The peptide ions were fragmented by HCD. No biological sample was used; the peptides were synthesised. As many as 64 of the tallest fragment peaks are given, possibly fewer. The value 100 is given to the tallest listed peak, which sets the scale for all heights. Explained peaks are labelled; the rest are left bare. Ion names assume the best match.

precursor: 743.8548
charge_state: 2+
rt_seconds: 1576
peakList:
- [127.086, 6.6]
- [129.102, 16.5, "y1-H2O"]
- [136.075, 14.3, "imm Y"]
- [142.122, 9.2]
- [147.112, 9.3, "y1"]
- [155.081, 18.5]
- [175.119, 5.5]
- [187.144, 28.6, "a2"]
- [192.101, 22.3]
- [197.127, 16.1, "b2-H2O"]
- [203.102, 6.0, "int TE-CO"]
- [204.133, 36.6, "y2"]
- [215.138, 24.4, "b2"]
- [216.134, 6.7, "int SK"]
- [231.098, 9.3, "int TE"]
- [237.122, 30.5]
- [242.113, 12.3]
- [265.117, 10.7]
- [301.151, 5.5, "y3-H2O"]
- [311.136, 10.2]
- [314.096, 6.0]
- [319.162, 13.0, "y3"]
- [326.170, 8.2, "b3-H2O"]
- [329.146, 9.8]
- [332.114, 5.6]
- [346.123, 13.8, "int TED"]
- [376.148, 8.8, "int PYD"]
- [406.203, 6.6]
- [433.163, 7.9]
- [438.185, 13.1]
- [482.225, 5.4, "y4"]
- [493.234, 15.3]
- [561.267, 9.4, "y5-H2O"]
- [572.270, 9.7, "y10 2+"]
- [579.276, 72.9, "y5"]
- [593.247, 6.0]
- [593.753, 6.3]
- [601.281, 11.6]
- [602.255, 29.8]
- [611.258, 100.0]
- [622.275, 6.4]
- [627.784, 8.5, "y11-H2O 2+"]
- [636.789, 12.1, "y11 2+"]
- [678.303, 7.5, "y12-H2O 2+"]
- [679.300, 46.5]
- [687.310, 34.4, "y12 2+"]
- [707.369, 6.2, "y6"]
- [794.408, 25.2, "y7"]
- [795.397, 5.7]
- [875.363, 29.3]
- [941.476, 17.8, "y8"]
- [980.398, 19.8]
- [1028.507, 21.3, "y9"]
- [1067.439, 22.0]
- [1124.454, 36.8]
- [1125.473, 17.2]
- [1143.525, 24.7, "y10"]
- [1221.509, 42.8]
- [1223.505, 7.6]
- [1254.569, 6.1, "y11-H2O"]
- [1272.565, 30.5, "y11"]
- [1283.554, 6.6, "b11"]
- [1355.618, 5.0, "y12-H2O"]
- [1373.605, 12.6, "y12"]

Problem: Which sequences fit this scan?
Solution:
  ITEDSFSKPYDGK, 99%

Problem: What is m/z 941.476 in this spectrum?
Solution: It is y8 at m/z 941.476: the last 8 residues (FSKPYDGK), charge 1+.

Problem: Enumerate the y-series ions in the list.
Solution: y1, y2, y3, y4, y5, y6, y7, y8, y9, y10, y11 and y12.

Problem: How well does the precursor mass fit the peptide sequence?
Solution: Error -2.5 ppm vs. calculated m/z 743.8566.